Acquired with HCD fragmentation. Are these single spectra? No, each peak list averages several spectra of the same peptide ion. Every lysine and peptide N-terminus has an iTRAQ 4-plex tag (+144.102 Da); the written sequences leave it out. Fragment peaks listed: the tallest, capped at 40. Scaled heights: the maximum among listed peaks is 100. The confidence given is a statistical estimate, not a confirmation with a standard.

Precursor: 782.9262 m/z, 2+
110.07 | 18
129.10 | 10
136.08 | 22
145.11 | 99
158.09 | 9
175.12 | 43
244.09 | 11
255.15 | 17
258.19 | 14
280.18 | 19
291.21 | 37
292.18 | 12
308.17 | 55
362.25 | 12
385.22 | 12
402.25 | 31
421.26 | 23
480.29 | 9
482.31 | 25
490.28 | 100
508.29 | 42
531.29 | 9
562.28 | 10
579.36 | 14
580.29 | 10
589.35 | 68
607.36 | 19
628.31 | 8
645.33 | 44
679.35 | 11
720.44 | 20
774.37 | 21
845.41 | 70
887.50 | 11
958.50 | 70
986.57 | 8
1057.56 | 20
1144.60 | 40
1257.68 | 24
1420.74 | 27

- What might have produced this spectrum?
  YLSVLAENENLR
Confidence: confident, 99%
Other candidates: none

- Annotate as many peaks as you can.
  136.08 [Imm-Y] | 145.11 [tag ion] | 158.09 [y1-17] | 175.12 [y1] | 244.09 [EN internal] | 280.18 [a1] | 308.17 [b1] | 385.22 [y3-17] | 402.25 [y3] | 421.26 [b2] | 480.29 [a3] | 490.28 [b3-18] | 508.29 [b3] | 531.29 [y4] | 579.36 [a4] | 589.35 [b4-18] | 607.36 [b4] | 628.31 [y5-17] | 645.33 [y5] | 720.44 [b5] | 845.41 [y7] | 958.50 [y8] | 1057.56 [y9] | 1144.60 [y10] | 1257.68 [y11]

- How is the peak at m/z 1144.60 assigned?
  At m/z 1144.60: y10, corresponding to the last 10 residues (SVLAENENLR), charge 1+.

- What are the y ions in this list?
  y1, y3, y4, y5, y7, y8, y9, y10 and y11.

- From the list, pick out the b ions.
  b1, b2, b3, b4 and b5.